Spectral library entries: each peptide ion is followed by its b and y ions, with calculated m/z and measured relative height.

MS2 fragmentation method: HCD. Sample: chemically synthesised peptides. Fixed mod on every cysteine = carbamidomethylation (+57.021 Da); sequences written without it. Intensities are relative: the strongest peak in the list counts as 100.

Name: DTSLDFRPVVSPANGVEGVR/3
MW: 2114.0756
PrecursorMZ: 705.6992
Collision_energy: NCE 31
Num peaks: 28
175.1190 100 y1
217.0819 19 b2
274.1874 13 y2
280.1635 1 y5^2+
304.1139 12 b3
331.2088 7 y3
418.2009 2 b7^2+
449.7407 5 y9^2+
460.2514 2 y4
493.2567 2 y10^2+
532.2249 8 b5
559.3198 4 y5
718.9020 6 y14^2+
730.3842 21 y7
750.3781 2 b14^2+
792.4363 13 y15^2+
801.4213 18 y8
835.3945 25 b7
849.9497 14 y16^2+
898.4741 25 y9
906.4918 6 y17^2+
950.0078 43 y18^2+
985.5061 14 y10
1000.5316 4 y19^2+
1031.5156 8 b9
1084.5746 6 y11
1130.5841 13 b10
1217.6161 11 b11

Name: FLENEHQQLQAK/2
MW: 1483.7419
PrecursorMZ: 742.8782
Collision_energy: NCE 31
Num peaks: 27
147.1128 71 y1
218.1499 79 y2
261.1598 100 b2
346.2085 38 y3
390.2024 16 b3
426.7379 14 y7^2+
459.2926 42 y4
504.2453 11 b4
513.7356 8 b8^2+
548.2807 30 y9^2+
570.2776 11 b9^2+
587.3511 23 y5
612.8020 69 y10^2+
633.2878 10 b5
634.3069 6 b10^2+
669.3441 16 y11^2+
715.4097 27 y6
770.3468 23 b6
852.4686 60 y7
898.4053 27 b7
981.5112 5 y8
1026.4640 30 b8
1095.5542 28 y9
1139.5480 31 b9
1224.5967 54 y10
1267.6066 26 b10
1338.6437 8 b11

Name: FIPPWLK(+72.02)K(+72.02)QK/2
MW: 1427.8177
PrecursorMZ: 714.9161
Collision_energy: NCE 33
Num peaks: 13
147.1128 9 y1
261.1598 4 b2
275.1714 3 y2
358.2125 1 b3
475.2875 5 y3
487.7871 3 y6^2+
536.3135 32 y7^2+
584.8398 100 y8^2+
675.4036 6 y4
788.4876 13 y5
974.5670 11 y6
1071.6198 23 y7
1168.6725 21 y8

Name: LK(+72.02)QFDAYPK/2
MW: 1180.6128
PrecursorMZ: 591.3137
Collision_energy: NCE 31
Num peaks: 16
147.1128 22 y1
244.1656 100 y2
314.2074 53 b2
407.2289 19 y3
442.2660 9 b3
478.2660 18 y4
518.2609 1 b8^2+
534.7717 18 y8^2+
589.3344 2 b4
593.2930 13 y5
704.3614 1 b5
740.3614 38 y6
775.3985 5 b6
868.4199 60 y7
1035.5145 1 b8
1068.5360 13 y8

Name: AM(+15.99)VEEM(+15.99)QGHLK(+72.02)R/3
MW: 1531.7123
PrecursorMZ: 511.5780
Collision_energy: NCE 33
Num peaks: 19
175.1190 64 y1
219.0798 100 b2
313.1927 14 y4^2+
318.1482 9 b3
341.7034 9 y5^2+
375.2350 52 y2
405.7327 10 y6^2+
447.1908 4 b4
479.2504 30 y7^2+
488.3191 67 y3
543.7717 35 y8^2+
608.2930 69 y9^2+
625.3780 47 y4
657.8271 93 y10^2+
682.3995 82 y5
810.4581 49 y6
957.4935 16 y7
1086.5360 17 y8
1215.5786 7 y9

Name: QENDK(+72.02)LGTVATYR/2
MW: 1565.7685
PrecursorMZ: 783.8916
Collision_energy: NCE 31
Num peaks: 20
175.1190 100 y1
258.1085 23 b2
338.1823 10 y2
372.1514 1 b3
439.2299 7 y3
487.1783 7 b4
510.2671 41 y4
609.3355 11 y5
615.3041 1 b11^2+
687.2944 3 b5
710.3832 10 y6
767.4046 85 y7
800.3785 1 b6
880.4887 40 y8
958.4476 1 b8
1057.5160 1 b9
1080.6047 10 y9
1195.6317 5 y10
1309.6747 17 y11
1438.7173 3 y12